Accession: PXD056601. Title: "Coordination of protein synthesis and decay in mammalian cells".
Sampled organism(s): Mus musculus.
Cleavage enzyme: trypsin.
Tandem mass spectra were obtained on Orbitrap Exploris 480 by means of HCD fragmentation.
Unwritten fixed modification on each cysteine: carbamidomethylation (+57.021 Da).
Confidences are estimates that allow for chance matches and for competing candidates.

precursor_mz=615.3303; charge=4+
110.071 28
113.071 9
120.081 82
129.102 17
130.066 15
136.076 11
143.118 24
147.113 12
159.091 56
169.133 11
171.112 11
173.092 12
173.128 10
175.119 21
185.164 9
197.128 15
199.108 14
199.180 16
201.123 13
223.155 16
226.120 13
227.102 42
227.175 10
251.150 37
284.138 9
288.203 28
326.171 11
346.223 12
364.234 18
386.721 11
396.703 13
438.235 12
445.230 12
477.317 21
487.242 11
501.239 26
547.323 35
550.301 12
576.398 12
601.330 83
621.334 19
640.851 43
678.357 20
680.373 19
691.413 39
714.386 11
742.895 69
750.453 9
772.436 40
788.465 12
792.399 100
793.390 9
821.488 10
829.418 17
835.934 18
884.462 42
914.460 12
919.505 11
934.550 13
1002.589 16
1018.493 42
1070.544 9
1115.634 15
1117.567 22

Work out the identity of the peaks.
175.119 y1 +R
288.203 y2 +I
601.330 y5 +PSE
914.460 y8 +PTD
640.851 y11 2+ +PLR
714.386 y12 2+ +F
742.895 y13 2+ +G
835.934 y14 2+ +W
884.462 y15 2+ +P
251.150 b2 +HL
364.234 b3 +I
477.317 b4 +L
691.413 b6 +VD
788.465 b7 +P
346.223 b3-H2O
223.155 a2
171.112 internal PT-CO
199.108 internal PT
199.180 internal LI-CO
227.175 internal LI
284.138 internal PW
680.373 internal PLRPTD
110.071 immonium H
120.081 immonium F
159.091 immonium W

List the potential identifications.
#1 HLILVDPWGFPLRPTDPSEIR: highly likely

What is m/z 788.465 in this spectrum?
m/z: 788.465 | Ion: b7 | Description: the first 7 residues (HLILVDP), charge 1+

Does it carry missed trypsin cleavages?
The peptide contains none.